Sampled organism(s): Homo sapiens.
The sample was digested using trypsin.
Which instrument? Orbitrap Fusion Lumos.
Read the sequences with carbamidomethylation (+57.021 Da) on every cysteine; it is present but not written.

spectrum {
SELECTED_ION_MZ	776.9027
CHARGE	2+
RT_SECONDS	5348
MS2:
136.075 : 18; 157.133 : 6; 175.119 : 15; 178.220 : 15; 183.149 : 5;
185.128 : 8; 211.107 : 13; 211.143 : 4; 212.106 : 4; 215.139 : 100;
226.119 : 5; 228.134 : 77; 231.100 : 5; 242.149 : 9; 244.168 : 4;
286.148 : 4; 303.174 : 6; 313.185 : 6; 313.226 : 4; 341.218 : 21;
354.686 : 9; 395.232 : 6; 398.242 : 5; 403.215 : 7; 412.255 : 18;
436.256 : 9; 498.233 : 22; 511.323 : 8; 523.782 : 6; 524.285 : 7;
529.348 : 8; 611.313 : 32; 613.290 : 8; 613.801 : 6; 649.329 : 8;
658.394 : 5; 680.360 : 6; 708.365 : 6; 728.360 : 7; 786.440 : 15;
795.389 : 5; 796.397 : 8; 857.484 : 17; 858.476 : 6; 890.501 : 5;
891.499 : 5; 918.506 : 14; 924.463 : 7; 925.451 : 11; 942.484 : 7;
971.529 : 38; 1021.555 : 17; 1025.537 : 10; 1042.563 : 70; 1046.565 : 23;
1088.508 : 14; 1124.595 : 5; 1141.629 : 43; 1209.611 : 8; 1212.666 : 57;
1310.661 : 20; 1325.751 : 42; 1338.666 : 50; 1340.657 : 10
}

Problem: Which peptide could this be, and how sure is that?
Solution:
- ERPDLPPIQYEPV (prob. 98%)

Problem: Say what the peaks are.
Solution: imm Y = 136.08 | y2 = 215.14 | b2 = 286.15 | b6++ = 354.69 | b7++ = 403.22 | int. PPIQ = 436.26 | b4 = 498.23 | b9++ = 523.78 | b9++ isotope = 524.29 | b5 = 611.31 | b6 = 708.37 | int. PPIQYE = 728.36 | a8 = 890.50 | a8 isotope = 891.50 | b8 = 918.51 | y8-NH3 = 925.45 | y8 = 942.48 | b9 = 1046.57 | b10 = 1209.61 | a11 = 1310.66 | b11 = 1338.67

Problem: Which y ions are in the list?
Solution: y2 and y8.

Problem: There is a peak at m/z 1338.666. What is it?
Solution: The peak at m/z 1338.666 is assigned to b11, which represents the first 11 residues (ERPDLPPIQYE), charge 1+.

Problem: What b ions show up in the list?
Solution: b2, b4, b5, b6, b7, b8, b9, b10 and b11.